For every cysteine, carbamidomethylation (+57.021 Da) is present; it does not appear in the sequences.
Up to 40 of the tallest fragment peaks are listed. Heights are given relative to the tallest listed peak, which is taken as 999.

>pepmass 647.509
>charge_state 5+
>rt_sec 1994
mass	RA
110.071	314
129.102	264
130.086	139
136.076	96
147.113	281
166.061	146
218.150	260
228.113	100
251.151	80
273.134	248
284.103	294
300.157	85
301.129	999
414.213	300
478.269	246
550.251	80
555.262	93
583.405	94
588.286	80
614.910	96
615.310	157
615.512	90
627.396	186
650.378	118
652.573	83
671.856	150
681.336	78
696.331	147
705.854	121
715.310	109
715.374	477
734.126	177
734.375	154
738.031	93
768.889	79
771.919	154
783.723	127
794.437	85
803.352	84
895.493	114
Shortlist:
- YHLVDKEHDSGEGSHISGQSN[Deamidated]GRDPQALAK, probability 0.55
Fragment ions:
110.071  imm. H
129.102  y1-H2O
130.086  y1-NH3
136.076  imm. Y
147.113  y1
218.150  y2
251.151  internal-HL
273.134  a2
301.129  b2
414.213  b3
478.269  y9++

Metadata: Organism(s): Homo sapiens. Sample conditions: clinical group: histologically normal; time: adult; material: adrenal gland; extract: SDS-PAGE gel protein fractionation; method: gel fractionation, LTQ Orbitrap Elite; fraction: 09. The digest was prepared with trypsin. Tandem mass spectra were obtained by HCD.